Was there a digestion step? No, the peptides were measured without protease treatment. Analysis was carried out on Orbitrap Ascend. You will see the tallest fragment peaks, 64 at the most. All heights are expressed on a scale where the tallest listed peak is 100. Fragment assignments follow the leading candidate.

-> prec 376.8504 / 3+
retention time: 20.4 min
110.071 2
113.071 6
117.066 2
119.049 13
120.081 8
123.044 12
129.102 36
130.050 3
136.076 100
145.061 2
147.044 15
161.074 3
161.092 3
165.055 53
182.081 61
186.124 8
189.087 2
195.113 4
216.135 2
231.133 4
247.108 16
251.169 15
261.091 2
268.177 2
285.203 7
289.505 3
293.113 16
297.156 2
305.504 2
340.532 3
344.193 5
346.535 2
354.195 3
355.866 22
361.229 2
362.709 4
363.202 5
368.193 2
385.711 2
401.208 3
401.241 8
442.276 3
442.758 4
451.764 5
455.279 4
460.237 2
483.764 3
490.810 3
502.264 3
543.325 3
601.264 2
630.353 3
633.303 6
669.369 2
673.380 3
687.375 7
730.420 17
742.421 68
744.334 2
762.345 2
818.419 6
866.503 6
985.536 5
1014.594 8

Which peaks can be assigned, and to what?
182.081: y1 +Y | 186.124: b2 +GK | 442.276: b4 +KQ | 543.325: b5 +T | 630.353: b6 +S | 687.375: b7 +G | 344.193: b7^2+ | 818.419: b8 +M | 293.113: y2-H2O | 669.369: b7-H2O | 136.076: immonium Y

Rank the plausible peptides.
GKKQTSGMEY [very strong, 99%]